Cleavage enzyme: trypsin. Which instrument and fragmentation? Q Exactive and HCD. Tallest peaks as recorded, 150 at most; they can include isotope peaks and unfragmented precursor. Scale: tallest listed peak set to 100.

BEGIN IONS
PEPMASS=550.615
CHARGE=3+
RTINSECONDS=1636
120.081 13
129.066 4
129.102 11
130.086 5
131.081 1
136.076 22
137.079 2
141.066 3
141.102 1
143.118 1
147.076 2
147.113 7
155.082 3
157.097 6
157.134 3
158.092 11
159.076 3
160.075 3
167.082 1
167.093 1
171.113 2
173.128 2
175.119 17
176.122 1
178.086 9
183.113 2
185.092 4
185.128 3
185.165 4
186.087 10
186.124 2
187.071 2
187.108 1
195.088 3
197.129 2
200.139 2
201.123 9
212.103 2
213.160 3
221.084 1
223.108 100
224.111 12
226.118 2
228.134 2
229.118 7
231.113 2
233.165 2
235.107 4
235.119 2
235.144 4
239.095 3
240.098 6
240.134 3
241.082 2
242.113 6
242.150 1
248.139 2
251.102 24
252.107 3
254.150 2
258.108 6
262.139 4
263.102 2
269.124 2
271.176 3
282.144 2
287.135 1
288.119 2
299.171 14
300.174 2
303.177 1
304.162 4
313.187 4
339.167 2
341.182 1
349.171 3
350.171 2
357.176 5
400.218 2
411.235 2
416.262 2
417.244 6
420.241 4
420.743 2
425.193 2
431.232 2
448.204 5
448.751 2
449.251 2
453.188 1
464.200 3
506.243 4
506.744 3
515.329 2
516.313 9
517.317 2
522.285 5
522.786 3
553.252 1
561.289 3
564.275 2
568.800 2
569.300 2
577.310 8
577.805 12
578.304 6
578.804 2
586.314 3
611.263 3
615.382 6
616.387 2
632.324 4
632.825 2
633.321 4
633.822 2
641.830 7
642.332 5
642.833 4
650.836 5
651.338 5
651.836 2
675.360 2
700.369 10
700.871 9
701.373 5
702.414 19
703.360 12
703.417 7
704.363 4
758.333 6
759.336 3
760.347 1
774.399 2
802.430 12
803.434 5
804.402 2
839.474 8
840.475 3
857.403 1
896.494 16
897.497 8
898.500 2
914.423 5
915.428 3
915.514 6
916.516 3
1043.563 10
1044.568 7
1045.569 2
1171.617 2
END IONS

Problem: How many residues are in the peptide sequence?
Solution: It contains 14 residues.

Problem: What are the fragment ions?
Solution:
y_1	175.119
y_2	304.162
y_3	417.244
y_4	516.313
y_5	615.382
y_6	702.414
y_7	839.474
y_7++	420.241
y_8	896.494
y_8++	448.751
y_9	1043.563
y_9++	522.285
y_10	1171.617
y_10++	586.314
y_11++	650.836
y_12++	700.369
b_2	251.102
y_1-NH3	158.092
y_2-NH3	287.135
y_3-NH3	400.218
y_7-H2O++	411.235
y_10-H2O++	577.310
y_10-NH3++	577.805
y_11-H2O++	641.830
a_2	223.108
internal GH-CO	167.093
internal VI-CO	185.165
internal SV	187.108
internal GH	195.088
internal VE-CO	201.123
internal VI	213.160
internal VE	229.118
internal EQ-H2O	240.098
internal EQ	258.108
internal VEQ-H2O	339.167
internal VEQ	357.176
imm(F)	120.081
imm(Y)	136.076
imm(Y) M+1	137.079
y_1 M+1	176.122
a_2 M+1	224.111
b_2 M+1	252.107
y_7++ M+1	420.743
y_8++ M+1	449.251
y_4 M+1	517.317
y_9++ M+1	522.786
y_10-NH3++ M+1	578.304
y_10-NH3++ M+2	578.804
y_5 M+1	616.387
y_11-H2O++ M+1	642.332
y_11-H2O++ M+2	642.833
y_11++ M+1	651.338
y_11++ M+2	651.836
y_12++ M+1	700.871
y_12++ M+2	701.373
y_6 M+1	703.417
y_7 M+1	840.475
y_8 M+1	897.497
y_8 M+2	898.500
y_9 M+1	1044.568
y_9 M+2	1045.569

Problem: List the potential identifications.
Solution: SYVEQFGHSVVIER - almost certain
Another precursor seems to contribute: SPGVFFDSDK (2+), giving y_1 147.113, b_2 185.092, b_3 242.113, y_2 262.139, b_4 341.182, y_3 349.171, y_4 464.200, y_5 611.263, y_6 758.333, y_7 857.403, y_8 914.423